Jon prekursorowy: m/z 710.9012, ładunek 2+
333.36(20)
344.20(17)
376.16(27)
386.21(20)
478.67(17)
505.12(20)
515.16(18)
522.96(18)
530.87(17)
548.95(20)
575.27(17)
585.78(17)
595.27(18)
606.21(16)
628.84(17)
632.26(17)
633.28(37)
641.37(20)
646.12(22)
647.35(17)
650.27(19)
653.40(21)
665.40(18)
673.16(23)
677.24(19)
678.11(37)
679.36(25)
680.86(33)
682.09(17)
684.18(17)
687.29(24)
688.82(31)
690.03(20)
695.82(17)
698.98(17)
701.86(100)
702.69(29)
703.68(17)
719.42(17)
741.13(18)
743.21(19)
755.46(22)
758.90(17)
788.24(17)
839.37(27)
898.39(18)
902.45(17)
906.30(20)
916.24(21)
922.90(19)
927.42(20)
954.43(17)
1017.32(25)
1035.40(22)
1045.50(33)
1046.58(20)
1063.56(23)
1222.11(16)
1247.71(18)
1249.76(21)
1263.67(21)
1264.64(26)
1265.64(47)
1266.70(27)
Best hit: (+229.16)-REYHTEK(+229.16)
Posterior probability: 95%
Other candidates: nothing close
Molecular formula: C57[13C]8H103N15[15N]2O18; Explained intensity: 28%; Cleavages seen: 6 of 6; From protein: Fibrinogen alpha chain (FGA, P02671); Residues: 426-432; Taxon: Homo sapiens; Neutral mass: 1419.788 Da; Order not fixed by the main ion series: none
Explained peaks:
m/z 701.86: parent-H2O++
m/z 678.11: b3
m/z 1045.50: b6
m/z 376.16: y1
m/z 1035.40: y6
m/z 916.24: b5
m/z 1046.58: b6 isotope
m/z 505.12: y2
m/z 386.21: b1
m/z 906.30: y5
m/z 743.21: y4
m/z 650.27: a3
m/z 515.16: b2
m/z 898.39: b5-H2O
m/z 606.21: y3

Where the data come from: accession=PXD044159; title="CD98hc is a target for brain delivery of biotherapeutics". Biological source: Homo sapiens. The proteins underwent trypsin digestion. Instrument: Orbitrap Fusion (fragmentation by CID). Low-resolution MS/MS; allow 0.5 m/z on fragment masses.